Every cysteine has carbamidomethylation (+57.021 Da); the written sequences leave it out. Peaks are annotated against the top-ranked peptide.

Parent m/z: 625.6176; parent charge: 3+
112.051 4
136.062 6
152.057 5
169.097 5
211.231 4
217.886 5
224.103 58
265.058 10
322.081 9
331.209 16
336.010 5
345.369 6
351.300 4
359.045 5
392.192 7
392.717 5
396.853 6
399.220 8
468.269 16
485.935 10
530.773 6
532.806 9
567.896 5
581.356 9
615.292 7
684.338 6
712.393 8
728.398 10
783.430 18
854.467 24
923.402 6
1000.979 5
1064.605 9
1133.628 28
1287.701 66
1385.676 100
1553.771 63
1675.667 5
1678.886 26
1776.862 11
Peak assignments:
  169.097 int(PA)
  224.103 b3-H3PO4
  265.058 b2
  322.081 b3
  331.209 y3
  392.192 b5-H3PO4
  468.269 y4
  532.806 y10^2
  581.356 y5
  684.338 y13-H2O^2
  712.393 y6
  728.398 y15-H3PO4^2
  783.430 y7
  854.467 y8
  923.402 b10-H3PO4
  1064.605 y10
  1133.628 y11-H3PO4
  1287.701 y13-H3PO4
  1385.676 y13
  1553.771 y15
First choice: S(ph)PGPAPGS(ph)PLAAMLHGVR 99%
Mods: phosphorylation on S1 and phosphorylation on S8
Molecular formula: C75H125N23O27P2S
Matched intensity: 78%
Taxon: Exaiptasia diaphana
Precursor neutral mass: 1873.831 Da

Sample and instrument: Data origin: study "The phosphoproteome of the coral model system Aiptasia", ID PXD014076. This one is from Exaiptasia diaphana. Phosphoproteomics of the sea anemone Aiptasia comparing aposymbiotic (symbiont-free) and symbiotic anemones. Experimental condition: material: whole anemones; extract: TiO2 phosphopeptide enrichment after high pH fractionation. The digest was prepared with trypsin. Charge deconvolution was applied to those fragments whose charge was readable.